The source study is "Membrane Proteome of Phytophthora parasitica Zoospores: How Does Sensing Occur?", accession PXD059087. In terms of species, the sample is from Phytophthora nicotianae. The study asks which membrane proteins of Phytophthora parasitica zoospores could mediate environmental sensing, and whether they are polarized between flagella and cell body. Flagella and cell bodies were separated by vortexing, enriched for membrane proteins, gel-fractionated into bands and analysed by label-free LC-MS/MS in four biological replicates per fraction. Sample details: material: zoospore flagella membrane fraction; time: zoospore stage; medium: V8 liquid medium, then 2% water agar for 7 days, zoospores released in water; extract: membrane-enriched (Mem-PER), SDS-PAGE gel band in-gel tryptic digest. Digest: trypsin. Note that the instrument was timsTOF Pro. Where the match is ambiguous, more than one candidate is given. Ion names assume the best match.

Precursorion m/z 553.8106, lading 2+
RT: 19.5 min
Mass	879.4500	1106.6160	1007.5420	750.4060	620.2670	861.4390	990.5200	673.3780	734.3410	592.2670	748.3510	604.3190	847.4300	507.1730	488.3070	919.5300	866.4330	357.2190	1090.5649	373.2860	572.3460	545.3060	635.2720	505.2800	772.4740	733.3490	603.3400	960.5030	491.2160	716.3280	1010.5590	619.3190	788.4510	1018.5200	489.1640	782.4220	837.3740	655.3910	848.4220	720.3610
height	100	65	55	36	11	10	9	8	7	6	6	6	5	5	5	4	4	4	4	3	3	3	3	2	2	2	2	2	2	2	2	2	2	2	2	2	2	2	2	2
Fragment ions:
373.29 → y3+
488.31 → y4+
603.34 → y5+
750.41 → y6+
879.45 → y7+
1007.54 → y8+
357.22 → b3+
619.32 → b5+
734.34 → b6+
847.43 → b7+
960.50 → b8+
861.44 → y7-H2O+
990.52 → y8-NH3+
716.33 → b6-H2O+
545.31 → precursor-NH3++
1106.62 → precursor+
491.22 → internal-FDDI
507.17 → internal-EFDD
Assignment: VKEFDDIIK (99%)
PTMs: none
Chemical formula: C51H83N11O16
Calculated mass: 1105.6019 Da
Error: +4.3 ppm
Explained intensity: 80%
Cleavages seen: 8 of 8
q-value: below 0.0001
Neutral mass: 1105.607 Da
Order taken from the database: none